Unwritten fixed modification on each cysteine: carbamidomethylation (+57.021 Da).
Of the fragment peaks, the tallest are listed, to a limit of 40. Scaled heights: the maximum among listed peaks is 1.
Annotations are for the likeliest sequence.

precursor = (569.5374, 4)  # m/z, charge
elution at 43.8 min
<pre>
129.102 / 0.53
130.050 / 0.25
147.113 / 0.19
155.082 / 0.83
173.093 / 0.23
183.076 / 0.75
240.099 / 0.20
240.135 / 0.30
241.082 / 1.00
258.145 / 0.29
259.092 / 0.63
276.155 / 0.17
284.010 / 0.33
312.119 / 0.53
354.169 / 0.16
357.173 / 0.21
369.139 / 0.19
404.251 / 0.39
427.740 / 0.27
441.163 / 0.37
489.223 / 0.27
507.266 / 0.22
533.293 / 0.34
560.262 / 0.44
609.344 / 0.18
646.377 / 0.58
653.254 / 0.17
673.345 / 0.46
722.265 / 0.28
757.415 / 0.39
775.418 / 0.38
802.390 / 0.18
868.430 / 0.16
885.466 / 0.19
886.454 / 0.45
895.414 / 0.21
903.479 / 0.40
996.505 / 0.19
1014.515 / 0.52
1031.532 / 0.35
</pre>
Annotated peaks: 129.10 [y1-H2O], 147.11 [y1], 173.09 [a2], 183.08 [b2-H2O], 241.08 [internal EE-H2O], 258.15 [y2-H2O], 259.09 [internal EE], 276.16 [y2], 312.12 [b3-H2O], 404.25 [y3], 441.16 [b4-H2O], 489.22 [internal ARNM(ox)], 507.27 [y8-H2O++], 533.29 [y4], 646.38 [y5], 757.42 [y6-H2O], 775.42 [y6], 885.47 [y7-H2O], 886.45 [y7-NH3], 903.48 [y7], 1014.52 [y8-NH3], 1031.53 [y8]
Putative IDs:
1. EAEELARNM(ox)AIQQELEKEK: fairly confident, 90%
Modified residues: oxidation on M9
Formula: C94H159N27O36S
Theoretical neutral mass: 2274.1162 Da
Precursor error: +1.9 ppm
Share of listed intensity explained: 65%
Backbone bonds with an ion: 8 of 18
Source protein: STAM-binding protein (STAMBP, O95630)
Residues: 128-146
Organism: Homo sapiens

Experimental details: The biological source of the sample is Homo sapiens. The digesting enzyme was trypsin. MS2 fragmentation method: HCD.